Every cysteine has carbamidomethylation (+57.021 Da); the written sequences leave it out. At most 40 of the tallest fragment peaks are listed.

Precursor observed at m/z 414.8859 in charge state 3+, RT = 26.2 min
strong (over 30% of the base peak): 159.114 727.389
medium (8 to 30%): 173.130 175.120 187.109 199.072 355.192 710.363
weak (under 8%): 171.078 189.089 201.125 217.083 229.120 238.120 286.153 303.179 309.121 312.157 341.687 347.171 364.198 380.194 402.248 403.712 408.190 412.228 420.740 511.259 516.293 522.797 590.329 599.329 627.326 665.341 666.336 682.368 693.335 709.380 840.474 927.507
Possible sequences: {"SVESLQT(-h2o)NVQR": "90%"}
Elemental formula: C51H87N17O19
Theoretical neutral mass: 1241.6364 Da
Mass error: -0.4 ppm
Intensity explained: 85%
Bond coverage: 9 of 10
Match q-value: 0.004
Protein: 60S ribosomal protein L13 (LOC113497028, A0A7E5VV98)
Location: 105-115
Measured neutral mass: 1241.636 Da
Order not shown by the fragments: S1-V2
Fragment assignments:
* 159.114 = a_2
* 173.130 = SL-CO internal
* 175.120 = y_1
* 187.109 = b_2
* 189.089 = ES-CO internal
* 199.072 = ES-H2O internal
* 201.125 = SL internal
* 217.083 = ES internal
* 229.120 = VE internal
* 286.153 = y_2-NH3
* 303.179 = y_2
* 355.192 = y_6-H2O++
* 364.198 = y_6++
* 402.248 = y_3
* 412.228 = y_7-NH3++
* 420.740 = y_7++
* 516.293 = y_4
* 599.329 = y_5
* 709.380 = y_6-H2O
* 710.363 = y_6-NH3
* 727.389 = y_6
* 840.474 = y_7
* 927.507 = y_8

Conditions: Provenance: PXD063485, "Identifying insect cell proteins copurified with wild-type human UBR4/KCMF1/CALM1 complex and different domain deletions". Sample species: Trichoplusia ni. The sample: strain: High Five cells; material: purified recombinant human UBR4/KCMF1/CALM1 complex with copurified insect proteins; extract: HisTrap affinity and size-exclusion purification. The peptides come from proteins digested with trypsin. These are HCD spectra acquired on Orbitrap Exploris 480.